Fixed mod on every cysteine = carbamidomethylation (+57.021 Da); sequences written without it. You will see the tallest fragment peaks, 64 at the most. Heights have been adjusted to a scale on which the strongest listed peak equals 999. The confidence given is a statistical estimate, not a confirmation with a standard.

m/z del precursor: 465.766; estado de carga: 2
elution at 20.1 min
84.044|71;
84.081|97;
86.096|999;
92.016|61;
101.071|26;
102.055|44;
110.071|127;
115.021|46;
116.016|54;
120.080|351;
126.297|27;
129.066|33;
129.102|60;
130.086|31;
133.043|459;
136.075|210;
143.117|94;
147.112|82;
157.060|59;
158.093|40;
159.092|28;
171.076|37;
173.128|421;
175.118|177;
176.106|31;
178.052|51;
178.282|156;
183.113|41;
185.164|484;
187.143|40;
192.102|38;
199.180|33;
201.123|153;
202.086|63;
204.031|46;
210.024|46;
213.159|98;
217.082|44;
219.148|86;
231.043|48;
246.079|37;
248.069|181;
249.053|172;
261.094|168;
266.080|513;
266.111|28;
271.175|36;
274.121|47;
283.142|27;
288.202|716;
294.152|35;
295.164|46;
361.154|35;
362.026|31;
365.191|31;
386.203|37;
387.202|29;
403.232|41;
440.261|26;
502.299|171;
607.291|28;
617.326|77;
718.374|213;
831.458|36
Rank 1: VLTDVDLR (prob. 99%)
Chemical formula: C40H71N11O14
Calculated mass: 929.5182 Da
Cleavages seen: 7 of 7
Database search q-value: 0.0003
Organism: Homo sapiens
Observed mass: 929.517 Da
Specificity: one end was not made by the enzyme
Peak labels: 175.118 -> y1, 288.202 -> y2, 403.232 -> y3, 502.299 -> y4, 617.326 -> y5, 718.374 -> y6, 831.458 -> y7, 213.159 -> b2, 158.093 -> y1-17, 271.175 -> y2-17, 386.203 -> y3-17, 185.164 -> a2, 86.096 -> imm L/I

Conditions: The specimen is from Homo sapiens. The sample: material: conditioned medium; strain: follower subpopulation. Digest: trypsin. How were the spectra acquired? On Thermo Orbitrap Fusion Lumos Tribrid, using HCD.